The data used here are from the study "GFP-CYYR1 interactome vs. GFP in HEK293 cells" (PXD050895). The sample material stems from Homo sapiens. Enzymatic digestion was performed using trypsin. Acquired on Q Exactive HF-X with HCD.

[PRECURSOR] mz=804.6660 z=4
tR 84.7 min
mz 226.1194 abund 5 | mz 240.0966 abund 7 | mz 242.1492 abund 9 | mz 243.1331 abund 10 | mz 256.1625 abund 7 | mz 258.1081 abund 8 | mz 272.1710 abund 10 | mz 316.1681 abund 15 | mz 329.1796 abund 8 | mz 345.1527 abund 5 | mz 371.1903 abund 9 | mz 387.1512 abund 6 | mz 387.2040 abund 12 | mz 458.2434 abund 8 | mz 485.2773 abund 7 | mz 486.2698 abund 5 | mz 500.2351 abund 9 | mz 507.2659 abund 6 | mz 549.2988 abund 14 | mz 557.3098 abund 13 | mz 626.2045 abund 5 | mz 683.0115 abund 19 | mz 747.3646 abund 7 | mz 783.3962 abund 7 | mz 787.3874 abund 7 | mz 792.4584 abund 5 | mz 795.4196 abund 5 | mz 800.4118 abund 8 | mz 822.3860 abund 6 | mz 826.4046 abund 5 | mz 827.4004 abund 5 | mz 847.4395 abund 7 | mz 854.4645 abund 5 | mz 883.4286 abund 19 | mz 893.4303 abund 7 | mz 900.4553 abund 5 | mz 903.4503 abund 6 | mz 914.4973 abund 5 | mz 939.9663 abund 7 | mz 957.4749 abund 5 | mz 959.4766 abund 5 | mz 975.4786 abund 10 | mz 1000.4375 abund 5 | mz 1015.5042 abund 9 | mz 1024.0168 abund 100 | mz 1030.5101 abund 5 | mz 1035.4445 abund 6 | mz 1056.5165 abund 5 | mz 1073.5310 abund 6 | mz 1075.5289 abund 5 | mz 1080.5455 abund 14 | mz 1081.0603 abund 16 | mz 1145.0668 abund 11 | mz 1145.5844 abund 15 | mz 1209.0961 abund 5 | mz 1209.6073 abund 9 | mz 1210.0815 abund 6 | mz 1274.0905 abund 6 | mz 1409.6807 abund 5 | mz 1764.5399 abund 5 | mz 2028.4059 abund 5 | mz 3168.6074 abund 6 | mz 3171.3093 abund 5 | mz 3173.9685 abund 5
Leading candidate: AMLAAVLEQELPALAENLHQEQKQEQGAR
Match confidence: 90%
Mods: none
Calculated monoisotopic mass: 3214.6405 Da
Explained intensity: 58%
Bond coverage: 13 of 28
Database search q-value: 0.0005
Source protein: Mitogen-activated protein kinase kinase kinase 6 (MAP3K6, O95382)
Location: 1002-1030
Neutral mass: 3214.635 Da
Identified fragments:
mz 226.1194 abund 5 = unassigned | mz 240.0966 abund 7 = int(EQ-18) | mz 242.1492 abund 9 = int(AAV) | mz 243.1331 abund 10 = int(LE) | mz 256.1625 abund 7 = int(LAA) | mz 258.1081 abund 8 = int(EQ) | mz 272.1710 abund 10 = unassigned | mz 316.1681 abund 15 = b3 | mz 329.1796 abund 8 = unassigned | mz 345.1527 abund 5 = unassigned | mz 371.1903 abund 9 = int(LEQ) | mz 387.1512 abund 6 = int(EQE) | mz 387.2040 abund 12 = b4 | mz 458.2434 abund 8 = b5 | mz 485.2773 abund 7 = unassigned | mz 486.2698 abund 5 = unassigned | mz 500.2351 abund 9 = int(LEQE) | mz 507.2659 abund 6 = unassigned | mz 549.2988 abund 14 = unassigned | mz 557.3098 abund 13 = b6 | mz 626.2045 abund 5 = unassigned | mz 683.0115 abund 19 = y18^3 | mz 747.3646 abund 7 = unassigned | mz 783.3962 abund 7 = y13^2 | mz 787.3874 abund 7 = unassigned | mz 792.4584 abund 5 = unassigned | mz 795.4196 abund 5 = unassigned | mz 800.4118 abund 8 = p-17^4 | mz 822.3860 abund 6 = unassigned | mz 826.4046 abund 5 = unassigned | mz 827.4004 abund 5 = unassigned | mz 847.4395 abund 7 = unassigned | mz 854.4645 abund 5 = unassigned | mz 883.4286 abund 19 = y15^2 | mz 893.4303 abund 7 = unassigned | mz 900.4553 abund 5 = unassigned | mz 903.4503 abund 6 = unassigned | mz 914.4973 abund 5 = unassigned | mz 939.9663 abund 7 = y16^2 | mz 957.4749 abund 5 = unassigned | mz 959.4766 abund 5 = unassigned | mz 975.4786 abund 10 = y17^2 | mz 1000.4375 abund 5 = unassigned | mz 1015.5042 abund 9 = y18-17^2 | mz 1024.0168 abund 100 = y18^2 | mz 1030.5101 abund 5 = unassigned | mz 1035.4445 abund 6 = unassigned | mz 1056.5165 abund 5 = y9-17 | mz 1073.5310 abund 6 = y9 | mz 1075.5289 abund 5 = unassigned | mz 1080.5455 abund 14 = y19^2 | mz 1081.0603 abund 16 = unassigned | mz 1145.0668 abund 11 = y20^2 | mz 1145.5844 abund 15 = unassigned | mz 1209.0961 abund 5 = y21^2 | mz 1209.6073 abund 9 = y21^2 13C | mz 1210.0815 abund 6 = unassigned | mz 1274.0905 abund 6 = unassigned | mz 1409.6807 abund 5 = unassigned | mz 1764.5399 abund 5 = unassigned | mz 2028.4059 abund 5 = unassigned | mz 3168.6074 abund 6 = unassigned | mz 3171.3093 abund 5 = unassigned | mz 3173.9685 abund 5 = unassigned